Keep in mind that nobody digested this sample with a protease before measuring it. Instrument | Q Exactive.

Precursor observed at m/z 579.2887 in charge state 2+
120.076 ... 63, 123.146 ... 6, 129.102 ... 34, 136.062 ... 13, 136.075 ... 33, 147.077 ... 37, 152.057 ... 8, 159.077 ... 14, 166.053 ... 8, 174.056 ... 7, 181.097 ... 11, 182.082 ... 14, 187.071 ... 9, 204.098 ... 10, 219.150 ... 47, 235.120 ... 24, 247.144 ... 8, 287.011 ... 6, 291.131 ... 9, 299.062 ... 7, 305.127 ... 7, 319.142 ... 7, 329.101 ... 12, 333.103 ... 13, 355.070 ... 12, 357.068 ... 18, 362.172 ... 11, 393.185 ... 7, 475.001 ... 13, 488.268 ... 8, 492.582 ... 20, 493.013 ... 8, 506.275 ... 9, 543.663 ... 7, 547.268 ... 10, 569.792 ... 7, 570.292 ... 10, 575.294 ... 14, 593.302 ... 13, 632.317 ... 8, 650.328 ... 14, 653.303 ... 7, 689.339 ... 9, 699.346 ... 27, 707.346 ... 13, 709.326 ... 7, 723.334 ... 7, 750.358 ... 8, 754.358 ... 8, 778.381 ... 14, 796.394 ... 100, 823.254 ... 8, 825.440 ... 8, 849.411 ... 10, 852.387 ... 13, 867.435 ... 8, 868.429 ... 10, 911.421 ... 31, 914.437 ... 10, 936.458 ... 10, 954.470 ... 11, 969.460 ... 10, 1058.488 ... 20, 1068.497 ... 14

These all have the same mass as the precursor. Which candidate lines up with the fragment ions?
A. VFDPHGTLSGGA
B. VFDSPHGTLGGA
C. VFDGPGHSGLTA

Choice A, VFDPHGTLSGGA.

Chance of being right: 0.99
What each peak is:
- y2, 147.077
- y3, 204.098
- a2, 219.150
- b2, 247.144
- y4, 291.131
- b3, 362.172
- PHGT internal, 393.185
- PHGTL internal, 506.275
- PHGTLS internal, 593.302
- b6, 653.303
- y8, 699.346
- b7, 754.358
- y9-18, 778.381
- y9, 796.394
- b8, 867.435
- y10, 911.421
- b9-18, 936.458
- b9, 954.470
- y11, 1058.488
- b11, 1068.497